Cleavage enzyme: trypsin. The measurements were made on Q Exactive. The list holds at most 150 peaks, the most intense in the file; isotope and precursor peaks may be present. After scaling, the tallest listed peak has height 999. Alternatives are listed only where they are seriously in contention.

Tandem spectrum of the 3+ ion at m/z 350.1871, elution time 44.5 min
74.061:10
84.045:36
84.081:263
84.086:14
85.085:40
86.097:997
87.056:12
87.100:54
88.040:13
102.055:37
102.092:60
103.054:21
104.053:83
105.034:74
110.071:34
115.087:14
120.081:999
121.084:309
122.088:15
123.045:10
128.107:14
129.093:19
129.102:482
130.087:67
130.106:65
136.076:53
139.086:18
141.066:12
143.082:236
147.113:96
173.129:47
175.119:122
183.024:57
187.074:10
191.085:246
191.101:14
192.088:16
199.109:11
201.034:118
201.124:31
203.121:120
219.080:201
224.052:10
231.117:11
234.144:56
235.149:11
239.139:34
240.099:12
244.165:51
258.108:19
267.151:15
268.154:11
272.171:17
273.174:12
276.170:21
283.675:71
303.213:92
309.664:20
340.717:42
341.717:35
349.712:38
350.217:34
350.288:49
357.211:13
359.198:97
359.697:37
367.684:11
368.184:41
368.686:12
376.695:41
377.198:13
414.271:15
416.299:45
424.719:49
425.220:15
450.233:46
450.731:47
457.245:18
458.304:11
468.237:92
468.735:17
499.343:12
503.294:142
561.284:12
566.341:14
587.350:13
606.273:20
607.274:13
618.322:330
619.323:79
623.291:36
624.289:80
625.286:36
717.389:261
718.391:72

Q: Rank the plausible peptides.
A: ISMVDAEKR (very strong, 99%)

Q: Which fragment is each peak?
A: y1 175.119, y2 303.213, y4 503.294, y5 618.322, y5(2+) 309.664, y6 717.389, y6(2+) 359.198, y7(2+) 424.719, y8(2+) 468.237, b2 201.124, a2 173.129, imm(E-18) 84.045, imm(K-17) 84.081, imm(L/I) 86.097, imm(D) 88.040, imm(E) 102.055, imm(M) 104.053, imm(K-17) iso1 85.085, imm(L/I) iso1 87.100, y6(2+) iso1 359.697, y7(2+) iso1 425.220, y8(2+) iso1 468.735, y5 iso1 619.323, y6 iso1 718.391

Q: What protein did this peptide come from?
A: At4g25870 (At4g25870, Q9SVZ8), residues 160 to 168; number of other genes with the same peptide: 2.

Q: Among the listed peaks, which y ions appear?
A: y1, y2, y4, y5, y6, y7 and y8.